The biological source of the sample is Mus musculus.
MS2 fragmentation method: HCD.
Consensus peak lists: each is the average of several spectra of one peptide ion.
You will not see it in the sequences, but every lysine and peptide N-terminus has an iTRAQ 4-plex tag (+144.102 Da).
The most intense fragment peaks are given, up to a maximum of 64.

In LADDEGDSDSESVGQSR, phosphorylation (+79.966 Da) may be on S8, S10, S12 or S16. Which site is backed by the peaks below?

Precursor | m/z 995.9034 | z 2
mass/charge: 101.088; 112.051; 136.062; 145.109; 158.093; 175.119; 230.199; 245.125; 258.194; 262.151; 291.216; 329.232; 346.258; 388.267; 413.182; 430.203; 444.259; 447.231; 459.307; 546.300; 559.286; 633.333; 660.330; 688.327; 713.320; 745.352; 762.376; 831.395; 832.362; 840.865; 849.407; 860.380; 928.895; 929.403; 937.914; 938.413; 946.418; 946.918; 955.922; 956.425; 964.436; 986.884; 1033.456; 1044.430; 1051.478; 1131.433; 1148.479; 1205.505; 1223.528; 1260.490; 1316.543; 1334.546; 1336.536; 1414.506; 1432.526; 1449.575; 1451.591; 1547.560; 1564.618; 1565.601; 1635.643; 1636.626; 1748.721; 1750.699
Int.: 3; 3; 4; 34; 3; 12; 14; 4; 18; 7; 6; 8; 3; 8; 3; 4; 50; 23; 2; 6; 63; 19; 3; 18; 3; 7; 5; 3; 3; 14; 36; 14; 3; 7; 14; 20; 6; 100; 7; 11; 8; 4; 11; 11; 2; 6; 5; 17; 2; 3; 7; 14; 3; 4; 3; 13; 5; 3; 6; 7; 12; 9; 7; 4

The modification resides on S8; written in full, LADDEGDS(+79.97)DSESVGQSR. Compatible with y8 at 849.407 and y9 at 964.436: S8. Not compatible: S10. A modification at S8 accounts for y6 at 633.333, y8 at 849.407 and y9 at 964.436, whereas one at S12 does not. Looking at y4 at 447.231, y6 at 633.333 and y8 at 849.407, the match is with S8, not with S16.

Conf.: secure
Identified fragments:
946.918 precursor-H3PO4++
559.286 b4
444.259 b3
849.407 y8
145.109 tag ion
447.231 y4
633.333 y6
258.194 b1
688.327 b5
1205.505 y12-H3PO4
1334.546 y13-H3PO4
230.199 a1
860.380 b7
1449.575 y14-H3PO4
175.119 y1
1635.643 y16-H3PO4
1044.430 b9-H3PO4
1033.456 y10-H3PO4
1636.626 y16-H3PO4 isotope
329.232 b2
964.436 y9
262.151 y2
929.403 b8-H3PO4
745.352 b6
546.300 y5
1131.433 y10
946.418 y9-H2O
762.376 y7
1148.479 y11-H3PO4
245.125 y2-NH3
430.203 y4-NH3
1414.506 y13-H2O
1432.526 y13
1260.490 b11-H3PO4
1547.560 y14
660.330 a5
158.093 y1-NH3
831.395 y8-H2O